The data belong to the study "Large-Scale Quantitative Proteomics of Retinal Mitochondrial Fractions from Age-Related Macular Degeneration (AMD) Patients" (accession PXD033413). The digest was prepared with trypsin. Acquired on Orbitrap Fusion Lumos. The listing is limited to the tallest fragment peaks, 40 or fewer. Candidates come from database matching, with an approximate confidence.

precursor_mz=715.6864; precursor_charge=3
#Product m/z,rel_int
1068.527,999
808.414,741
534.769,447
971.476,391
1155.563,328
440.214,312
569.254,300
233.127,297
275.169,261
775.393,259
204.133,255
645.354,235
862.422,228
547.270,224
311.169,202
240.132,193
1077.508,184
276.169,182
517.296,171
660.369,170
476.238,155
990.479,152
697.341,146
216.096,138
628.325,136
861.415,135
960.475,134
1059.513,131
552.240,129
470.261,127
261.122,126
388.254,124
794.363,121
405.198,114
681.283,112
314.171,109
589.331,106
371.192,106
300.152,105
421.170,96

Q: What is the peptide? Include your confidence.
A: FKAELADSQSPYYQELAGK
Certainty: very high

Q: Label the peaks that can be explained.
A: y9 1068.527 | y7 808.414 | y9^2 534.769 | y8 971.476 | y10 1155.563 | int. PY-CO 233.127 | y3 275.169 | b7 775.393 | y2 204.133 | y6 645.354 | b8 862.422 | b10 1077.508 | b2 276.169 | y5 517.296 | b6 660.369 | b9 990.479 | int. SQ 216.096 | y6-NH3 628.325 | b10-H2O 1059.513 | int. PYYQ 552.240 | int. PY 261.122 | y4 388.254 | int. PYYQEL 794.363 | int. PYYQE 681.283 | y6-H2O^2 314.171 | b5 589.331 | int. QEL 371.192 | int. LAD 300.152 | int. YQE 421.170

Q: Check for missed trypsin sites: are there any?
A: It contains 1, located after K2.